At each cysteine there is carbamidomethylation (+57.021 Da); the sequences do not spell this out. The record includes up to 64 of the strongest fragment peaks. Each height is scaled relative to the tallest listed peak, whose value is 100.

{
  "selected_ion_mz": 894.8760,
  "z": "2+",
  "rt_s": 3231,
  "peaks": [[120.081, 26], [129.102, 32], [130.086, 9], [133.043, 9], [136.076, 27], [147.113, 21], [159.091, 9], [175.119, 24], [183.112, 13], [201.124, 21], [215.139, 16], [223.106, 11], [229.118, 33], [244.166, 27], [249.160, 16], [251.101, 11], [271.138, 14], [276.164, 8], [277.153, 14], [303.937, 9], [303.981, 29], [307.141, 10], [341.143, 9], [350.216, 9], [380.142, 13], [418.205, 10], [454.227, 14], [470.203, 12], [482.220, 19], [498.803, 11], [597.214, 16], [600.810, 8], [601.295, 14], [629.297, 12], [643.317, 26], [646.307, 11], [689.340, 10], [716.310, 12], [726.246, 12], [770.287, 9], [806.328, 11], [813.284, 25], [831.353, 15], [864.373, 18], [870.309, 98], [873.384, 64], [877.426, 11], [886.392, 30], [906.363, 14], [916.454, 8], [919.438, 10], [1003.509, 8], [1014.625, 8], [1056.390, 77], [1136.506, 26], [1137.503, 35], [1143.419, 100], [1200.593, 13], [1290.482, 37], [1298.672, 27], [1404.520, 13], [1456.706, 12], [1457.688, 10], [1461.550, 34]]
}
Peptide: no confident match

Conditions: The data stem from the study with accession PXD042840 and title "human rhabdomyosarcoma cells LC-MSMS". Derived from Homo sapiens. Conditions of this sample: run type: blank. Proteins were cut into peptides with trypsin. Which instrument and fragmentation? Q Exactive HF and HCD.